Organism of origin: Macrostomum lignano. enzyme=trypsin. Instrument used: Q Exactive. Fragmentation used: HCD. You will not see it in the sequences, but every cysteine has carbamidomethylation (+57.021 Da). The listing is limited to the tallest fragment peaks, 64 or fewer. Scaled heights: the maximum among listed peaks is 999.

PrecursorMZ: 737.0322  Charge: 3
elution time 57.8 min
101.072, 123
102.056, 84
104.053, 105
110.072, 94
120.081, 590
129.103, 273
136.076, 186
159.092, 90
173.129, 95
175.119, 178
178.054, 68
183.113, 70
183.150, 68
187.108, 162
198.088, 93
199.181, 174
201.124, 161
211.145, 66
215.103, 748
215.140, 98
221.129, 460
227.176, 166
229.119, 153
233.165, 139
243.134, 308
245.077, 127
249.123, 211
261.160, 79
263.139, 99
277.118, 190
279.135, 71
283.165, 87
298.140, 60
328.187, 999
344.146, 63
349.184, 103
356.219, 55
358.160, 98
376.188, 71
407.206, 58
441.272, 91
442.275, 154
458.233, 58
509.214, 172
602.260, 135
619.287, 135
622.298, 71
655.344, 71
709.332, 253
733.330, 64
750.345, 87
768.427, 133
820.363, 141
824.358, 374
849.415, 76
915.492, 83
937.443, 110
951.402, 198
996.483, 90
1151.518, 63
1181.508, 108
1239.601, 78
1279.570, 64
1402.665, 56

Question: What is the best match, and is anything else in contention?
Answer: DNKPSIIFIDEIDSLCSSR
Chance of being right: 99%
Competing matches: n/a

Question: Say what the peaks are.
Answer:
y1 +R 175.119
y3 +SS 349.184
y4 +C 509.214
y5 +L 622.298
y6 +S 709.332
y7 +D 824.358
y8 +I 937.443
y10 +DE 1181.508
b6 655.344
b7 +I 768.427
b8 +F 915.492
internal IDE 358.160
internal FID 376.188
immonium E 102.056
immonium F 120.081
Probably mixed in: TFVEESIYDKFVEMSVER (3+, m/z 736.69): b2 249.123, y6 750.345, y7 849.415, y8 996.483, y10 1239.601, y11 1402.665